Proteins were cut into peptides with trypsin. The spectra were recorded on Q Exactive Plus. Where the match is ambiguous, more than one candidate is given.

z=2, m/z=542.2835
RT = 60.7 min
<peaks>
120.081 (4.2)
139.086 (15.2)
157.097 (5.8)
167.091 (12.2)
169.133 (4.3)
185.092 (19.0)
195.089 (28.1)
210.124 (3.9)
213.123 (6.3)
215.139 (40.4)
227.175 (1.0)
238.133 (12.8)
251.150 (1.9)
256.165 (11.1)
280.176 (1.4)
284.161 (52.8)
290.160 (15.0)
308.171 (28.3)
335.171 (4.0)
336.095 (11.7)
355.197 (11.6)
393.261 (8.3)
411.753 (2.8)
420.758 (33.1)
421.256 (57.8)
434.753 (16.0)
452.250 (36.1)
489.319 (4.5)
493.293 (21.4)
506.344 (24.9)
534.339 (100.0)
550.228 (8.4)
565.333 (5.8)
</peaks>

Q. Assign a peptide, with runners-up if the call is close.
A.
- HGLLLPAS(ph)PV (secure, 99%)

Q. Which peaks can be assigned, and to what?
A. 534.339 b5, 421.256 b4, 284.161 y3-H3PO4, 215.139 y2, 452.250 y5-H3PO4, 308.171 b3, 195.089 b2, 506.344 a5, 493.293 parent-H3PO4²⁺, 434.753 b9-H3PO4²⁺, 290.160 b3-H2O, 167.091 a2, 336.095 PAS(ph) internal, 355.197 y4-H3PO4, 550.228 y5, 393.261 a4, 565.333 y6-H3PO4, 280.176 a3, 227.175 LL internal

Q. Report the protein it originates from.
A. PPP2R1A-PPP2R2A-interacting phosphatase regulator 1 (PABIR1, Q96E09), residues 69 to 78.

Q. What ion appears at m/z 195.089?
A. The signal at m/z 195.089 is annotated b2: the first 2 residues (HG), charge 1+.

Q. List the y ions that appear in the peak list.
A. y2 and y5.

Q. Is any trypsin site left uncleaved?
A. None were missed.